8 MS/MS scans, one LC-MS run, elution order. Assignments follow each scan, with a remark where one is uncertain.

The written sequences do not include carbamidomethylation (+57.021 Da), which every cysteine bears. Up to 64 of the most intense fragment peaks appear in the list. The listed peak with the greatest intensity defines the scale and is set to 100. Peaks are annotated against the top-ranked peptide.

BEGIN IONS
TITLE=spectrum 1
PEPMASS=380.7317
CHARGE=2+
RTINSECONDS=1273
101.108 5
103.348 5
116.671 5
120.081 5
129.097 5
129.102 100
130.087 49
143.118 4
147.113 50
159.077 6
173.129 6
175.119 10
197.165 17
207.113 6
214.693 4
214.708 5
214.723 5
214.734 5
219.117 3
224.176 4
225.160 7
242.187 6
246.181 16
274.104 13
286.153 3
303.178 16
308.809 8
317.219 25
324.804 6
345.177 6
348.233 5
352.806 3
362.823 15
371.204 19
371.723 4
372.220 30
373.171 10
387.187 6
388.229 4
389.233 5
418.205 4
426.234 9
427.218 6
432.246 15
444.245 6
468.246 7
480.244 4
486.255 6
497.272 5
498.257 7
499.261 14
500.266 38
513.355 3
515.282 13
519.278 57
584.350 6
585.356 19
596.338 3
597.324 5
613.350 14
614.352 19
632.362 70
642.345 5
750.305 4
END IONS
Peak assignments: 101.108 a1+, 129.102 y1-H2O+, 130.087 y1-NH3+, 147.113 y1+, 224.176 b2-H2O+, 225.160 b2-NH3+, 242.187 b2+, 246.181 y2+, 274.104 internal-SN[Deamidated]A, 317.219 y3+, 371.723 p-H2O++, 372.220 p-NH3++, 373.171 internal-SN[Deamidated]AV, 387.187 internal-LSN[Deamidated]A, 426.234 b4-H2O+, 427.218 b4-NH3+, 432.246 y4+, 444.245 b4+, 497.272 b5-H2O+, 498.257 b5-NH3+, 515.282 b5+, 519.278 y5+, 596.338 b6-H2O+, 597.324 b6-NH3+, 614.352 b6+, 632.362 y6+
Assignment: KLSN[Deamidated]AVK
Confidence: 0.99
Elemental formula: C33H61N9O11
Theoretical neutral mass: 759.4491 Da
Precursor mass error: -0.3 ppm
Protein's organism: Stylophora pistillata
Stretches of unproven order: none

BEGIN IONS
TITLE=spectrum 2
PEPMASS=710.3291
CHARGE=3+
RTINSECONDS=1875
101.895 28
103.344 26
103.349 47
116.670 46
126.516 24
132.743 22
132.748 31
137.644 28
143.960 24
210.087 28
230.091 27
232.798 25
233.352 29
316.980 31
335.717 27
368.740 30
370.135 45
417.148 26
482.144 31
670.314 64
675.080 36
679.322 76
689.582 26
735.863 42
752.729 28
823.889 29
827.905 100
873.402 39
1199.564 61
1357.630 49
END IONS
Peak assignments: 370.135 b4-H2O+, 670.314 y14-H2O++, 679.322 y14++, 735.863 y15++, 827.905 y17++, 873.402 y8+, 1199.564 y12+, 1357.630 y14+
Assignment: QSGN[Deamidated]SPSIGTGPTADHTTGSQK
Confidence: 0.35
Other contenders: Q[Deamidated]SGNSPSIGTGPTADHTTGSQK, 0.20

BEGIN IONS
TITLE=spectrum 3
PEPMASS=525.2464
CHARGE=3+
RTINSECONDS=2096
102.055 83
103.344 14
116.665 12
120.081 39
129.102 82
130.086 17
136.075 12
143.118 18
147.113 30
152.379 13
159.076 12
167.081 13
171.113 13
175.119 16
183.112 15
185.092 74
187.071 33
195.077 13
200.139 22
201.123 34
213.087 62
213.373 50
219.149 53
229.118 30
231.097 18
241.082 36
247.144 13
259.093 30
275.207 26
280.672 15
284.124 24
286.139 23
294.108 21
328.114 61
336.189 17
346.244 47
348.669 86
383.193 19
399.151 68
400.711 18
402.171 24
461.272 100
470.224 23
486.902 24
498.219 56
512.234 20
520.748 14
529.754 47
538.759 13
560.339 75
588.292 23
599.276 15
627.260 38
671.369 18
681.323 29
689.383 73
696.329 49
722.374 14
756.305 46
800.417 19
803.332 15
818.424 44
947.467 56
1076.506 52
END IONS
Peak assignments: 102.055 imm(E), 129.102 y1-H2O+, 130.086 y1-NH3+, 143.118 internal-AV-CO, 147.113 y1+, 159.076 internal-DA-CO, 171.113 internal-AV, 185.092 a2+, 187.071 internal-DA, 195.077 b2-H2O+, 200.139 internal-AK, 201.123 internal-VE-CO, 213.087 b2+, 229.118 internal-VE, 231.097 internal-EE-CO, 241.082 internal-EE-H2O, 259.093 internal-EE, 275.207 y2+, 280.672 y5++, 284.124 internal-PDA, 286.139 internal-DAV, 328.114 b3+, 336.189 y6-H2O++, 346.244 y3+, 383.193 internal-PDAV, 399.151 b4+, 400.711 y7-H2O++, 461.272 y4+, 470.224 a5+, 486.902 y13+++, 498.219 b5+, 512.234 internal-PDAVE, 529.754 y9-H2O++, 538.759 y9++, 560.339 y5+, 588.292 y10++, 627.260 b6+, 671.369 y6-H2O+, 681.323 y12++, 689.383 y6+, 756.305 b7+, 800.417 y7-H2O+, 818.424 y7+, 947.467 y8+, 1076.506 y9+
Assignment: DPDAVEEEEVDAKK
Confidence: 0.90
Other contenders: PDDAVEEEEVDAKK, 0.10
These differ by one swap of neighbours.
Elemental formula: C65H104N16O29
Theoretical neutral mass: 1572.7155 Da
Precursor mass error: +1.2 ppm
Protein's organism: Stylophora pistillata
Stretches of unproven order: none

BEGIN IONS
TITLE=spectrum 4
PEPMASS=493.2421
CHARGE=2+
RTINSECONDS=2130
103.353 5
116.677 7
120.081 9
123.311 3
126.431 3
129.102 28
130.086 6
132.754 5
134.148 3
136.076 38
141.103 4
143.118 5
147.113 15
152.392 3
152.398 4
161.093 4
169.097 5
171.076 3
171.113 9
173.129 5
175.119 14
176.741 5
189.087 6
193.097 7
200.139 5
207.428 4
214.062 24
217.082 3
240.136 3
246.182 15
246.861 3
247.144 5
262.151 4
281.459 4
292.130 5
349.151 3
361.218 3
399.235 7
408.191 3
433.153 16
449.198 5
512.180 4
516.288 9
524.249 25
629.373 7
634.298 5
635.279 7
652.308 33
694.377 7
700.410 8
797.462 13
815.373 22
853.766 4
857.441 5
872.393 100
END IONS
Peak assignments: 136.076 imm(Y), 143.118 a2+, 171.113 b2+, 175.119 y1+, 262.151 y2+, 292.130 internal-YQ, 349.151 internal-GYQ, 361.218 y3+, 408.191 y6++, 512.180 internal-GYQM[Dioxidation], 524.249 y4+, 634.298 y5-H2O+, 635.279 y5-NH3+, 652.308 y5+, 815.373 y6+, 872.393 y7+
Assignment: IGYQM[Dioxidation]VSR
Confidence: 0.90
Elemental formula: C41H68N12O14S
Theoretical neutral mass: 984.4699 Da
Precursor mass error: -0.2 ppm
Stretches of unproven order: none

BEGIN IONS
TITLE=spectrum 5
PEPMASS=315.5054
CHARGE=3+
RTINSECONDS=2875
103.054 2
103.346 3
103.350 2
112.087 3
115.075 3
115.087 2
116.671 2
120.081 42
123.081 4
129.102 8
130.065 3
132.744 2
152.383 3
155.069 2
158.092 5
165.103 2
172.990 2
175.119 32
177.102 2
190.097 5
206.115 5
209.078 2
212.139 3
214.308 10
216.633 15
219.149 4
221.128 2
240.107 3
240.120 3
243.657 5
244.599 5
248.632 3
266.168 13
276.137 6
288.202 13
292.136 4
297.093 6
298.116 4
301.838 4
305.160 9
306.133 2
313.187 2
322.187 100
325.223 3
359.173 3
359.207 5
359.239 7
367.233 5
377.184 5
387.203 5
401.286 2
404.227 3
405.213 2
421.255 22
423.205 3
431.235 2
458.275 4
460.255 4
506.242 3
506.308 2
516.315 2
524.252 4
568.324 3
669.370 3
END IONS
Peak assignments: 112.087 imm(R-NH3), 120.081 imm(F), 158.092 y1-NH3+, 175.119 y1+, 212.139 b2-CH4SO+, 276.137 b2+, 305.160 y2-NH3+, 313.187 b3-CH4SO+, 322.187 y2+, 359.173 b3-H2O+, 377.184 b3+, 404.227 y3-NH3+, 421.255 y3+, 460.255 b4-CH4SO+, 506.242 b4-H2O+, 524.252 b4+, 568.324 y4+, 669.370 y5+
Assignment: M[Oxidation]KTFVFR
Confidence: 0.99
Elemental formula: C44H69N11O10S
Theoretical neutral mass: 943.4950 Da
Precursor mass error: -0.6 ppm
Protein's organism: Stylophora pistillata
Stretches of unproven order: M1-K2

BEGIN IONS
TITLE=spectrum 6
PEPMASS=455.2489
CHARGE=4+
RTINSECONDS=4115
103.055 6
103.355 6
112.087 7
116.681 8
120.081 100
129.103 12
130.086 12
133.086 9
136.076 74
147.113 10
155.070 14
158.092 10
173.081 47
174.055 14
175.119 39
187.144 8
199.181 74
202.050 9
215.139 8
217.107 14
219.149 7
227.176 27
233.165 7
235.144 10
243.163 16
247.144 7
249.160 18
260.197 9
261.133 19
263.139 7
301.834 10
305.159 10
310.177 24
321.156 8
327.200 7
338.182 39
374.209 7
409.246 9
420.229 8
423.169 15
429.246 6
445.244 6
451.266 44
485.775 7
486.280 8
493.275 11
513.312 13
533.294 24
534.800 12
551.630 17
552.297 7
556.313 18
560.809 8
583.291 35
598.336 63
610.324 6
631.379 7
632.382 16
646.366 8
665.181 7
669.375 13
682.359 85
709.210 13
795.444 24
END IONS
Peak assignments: 112.087 imm(R-NH3), 120.081 imm(F), 136.076 imm(Y), 158.092 y1-NH3+, 175.119 y1+, 321.156 y2-NH3+, 338.182 y2+, 429.246 b8++, 451.266 y3+, 493.275 b9++, 513.312 b5+, 598.336 y4+, 610.324 b11++, 669.375 y5+
Assignment: LGRSVSKEQYAFLYR picked at isotope +1
Confidence: 0.99
Elemental formula: C83H129N23O23
Theoretical neutral mass: 1815.9632 Da
Protein's organism: Stylophora pistillata
Stretches of unproven order: L1-V5, S6-E8

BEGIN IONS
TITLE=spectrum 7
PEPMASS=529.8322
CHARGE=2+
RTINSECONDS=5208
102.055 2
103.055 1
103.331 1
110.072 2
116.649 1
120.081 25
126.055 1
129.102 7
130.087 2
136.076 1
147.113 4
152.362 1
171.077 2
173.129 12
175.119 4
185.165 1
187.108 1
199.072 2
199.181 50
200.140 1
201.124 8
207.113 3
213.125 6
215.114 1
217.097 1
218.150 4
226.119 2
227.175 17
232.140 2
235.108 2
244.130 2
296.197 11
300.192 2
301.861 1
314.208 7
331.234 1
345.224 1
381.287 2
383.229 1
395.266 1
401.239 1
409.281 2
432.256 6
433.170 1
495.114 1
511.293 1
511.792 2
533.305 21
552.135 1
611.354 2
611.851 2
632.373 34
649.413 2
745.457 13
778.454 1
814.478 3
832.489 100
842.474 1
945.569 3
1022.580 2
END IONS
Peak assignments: 173.129 internal-IS-CO, 175.119 y1+, 199.181 a2+, 201.124 internal-IS, 215.114 y2-NH3+, 227.175 b2+, 232.140 y2+, 296.197 b3-H2O+, 300.192 internal-SIV, 314.208 b3+, 345.224 y3+, 401.239 internal-SIVT, 409.281 b4-H2O+, 432.256 y4+, 533.305 y5+, 632.373 y6+, 745.457 y7+, 814.478 y8-H2O+, 832.489 y8+, 945.569 y9+
Assignment: LISIVTSLGR
Confidence: 0.99
Elemental formula: C47H87N13O14
Theoretical neutral mass: 1057.6495 Da
Precursor mass error: +0.3 ppm
Protein's organism: Stylophora pistillata
Stretches of unproven order: none

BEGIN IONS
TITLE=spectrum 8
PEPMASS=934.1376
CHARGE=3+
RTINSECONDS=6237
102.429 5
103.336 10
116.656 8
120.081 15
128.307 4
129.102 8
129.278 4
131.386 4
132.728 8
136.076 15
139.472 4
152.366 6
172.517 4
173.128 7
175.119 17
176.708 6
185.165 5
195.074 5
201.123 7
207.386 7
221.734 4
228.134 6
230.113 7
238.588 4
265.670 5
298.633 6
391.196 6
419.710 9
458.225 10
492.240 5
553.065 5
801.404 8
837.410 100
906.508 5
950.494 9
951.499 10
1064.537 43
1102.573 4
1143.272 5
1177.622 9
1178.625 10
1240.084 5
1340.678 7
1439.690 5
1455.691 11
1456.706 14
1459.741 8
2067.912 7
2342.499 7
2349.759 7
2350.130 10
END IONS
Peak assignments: 120.081 imm(F), 136.076 imm(Y), 173.128 internal-VT-CO, 175.119 y1+, 201.123 internal-VT, 228.134 internal-LN, 230.113 internal-TQ, 391.196 y3+, 458.225 internal-TQID, 492.240 y4+, 837.410 y7+, 950.494 y8+, 951.499 y8+ isotope, 1064.537 y9+, 1177.622 y10+, 1178.625 y10+ isotope, 1340.678 y11+
Assignment: SEDGTNVVTVTQIDYLNIPTFTTDR picked at isotope +1
Confidence: 0.85
Elemental formula: C121H191N31O45
Theoretical neutral mass: 2798.3610 Da
Stretches of unproven order: S1-D14, P19-F21, T23-D24

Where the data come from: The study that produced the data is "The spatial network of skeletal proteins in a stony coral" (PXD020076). Species of origin: Stylophora pistillata. Sample conditions: material: skeleton (cleaned skeletal powder); treatment: BS3 cross-linking; extract: EDTA-soluble skeletal organic matrix. For digestion, trypsin was used. MS used: Q Exactive HF.